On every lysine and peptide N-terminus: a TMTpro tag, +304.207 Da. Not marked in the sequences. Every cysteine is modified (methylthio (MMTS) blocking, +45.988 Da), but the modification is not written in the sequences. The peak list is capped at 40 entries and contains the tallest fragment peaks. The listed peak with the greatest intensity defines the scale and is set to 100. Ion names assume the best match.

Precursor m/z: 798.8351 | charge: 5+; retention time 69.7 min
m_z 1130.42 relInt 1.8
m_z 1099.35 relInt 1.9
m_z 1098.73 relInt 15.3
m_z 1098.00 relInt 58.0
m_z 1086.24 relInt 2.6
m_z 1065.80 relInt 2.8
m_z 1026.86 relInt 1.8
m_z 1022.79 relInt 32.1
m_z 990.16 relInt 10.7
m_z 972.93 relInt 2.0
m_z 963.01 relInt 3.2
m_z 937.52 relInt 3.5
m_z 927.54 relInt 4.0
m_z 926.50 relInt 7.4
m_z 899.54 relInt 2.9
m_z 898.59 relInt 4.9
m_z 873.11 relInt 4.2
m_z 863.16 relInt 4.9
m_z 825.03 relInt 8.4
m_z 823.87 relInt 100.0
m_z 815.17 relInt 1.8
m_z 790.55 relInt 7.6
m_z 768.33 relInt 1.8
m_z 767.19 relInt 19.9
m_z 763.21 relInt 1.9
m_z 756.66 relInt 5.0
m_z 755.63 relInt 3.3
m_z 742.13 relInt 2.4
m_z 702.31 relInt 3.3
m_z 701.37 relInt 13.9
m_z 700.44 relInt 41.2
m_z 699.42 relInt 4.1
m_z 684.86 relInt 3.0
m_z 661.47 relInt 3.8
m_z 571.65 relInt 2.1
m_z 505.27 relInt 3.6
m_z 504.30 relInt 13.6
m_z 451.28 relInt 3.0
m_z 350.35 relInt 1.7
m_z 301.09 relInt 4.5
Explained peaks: 742.13 [y14 2+], 863.16 [y16 2+], 684.86 [y19 3+], 990.16 [y24 3+], 504.30 [b3], 700.44 [b5], 926.50 [b7], 1098.00 [b15 2+ or y27 3+], 505.27 [b3 M+1], 701.37 [b5 M+1], 927.54 [b7 M+1]
Shortlist:
1. AGAPVPEPPKEEQQQALEQFAAAAAHSTPVRR, 0.90
Mods: only the fixed ones; Molecular formula: C163[13C]14H283N47[15N]4O53; Precursor mass error: +0.6 ppm; Explained intensity: 39%; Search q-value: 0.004; Protein's organism: Homo sapiens; Stretches of unproven order: A1-A3, P4-V5, P6-E7, P9-Q13, Q14-A16, L17-E18, Q19-R32

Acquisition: Taxon: Homo sapiens. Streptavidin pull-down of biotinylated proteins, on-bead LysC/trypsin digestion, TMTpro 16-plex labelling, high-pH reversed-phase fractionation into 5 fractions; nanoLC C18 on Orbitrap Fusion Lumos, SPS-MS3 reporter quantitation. Sample conditions: strain: neuroblastoma cell line expressing inducible ALK-BirA*; material: cells; extract: streptavidin pull-down of biotinylated proteins. The digestion used trypsin. Tandem mass spectra were obtained on Orbitrap Fusion Lumos by means of CID fragmentation. The fragment scans are low resolution (about ±0.5 m/z).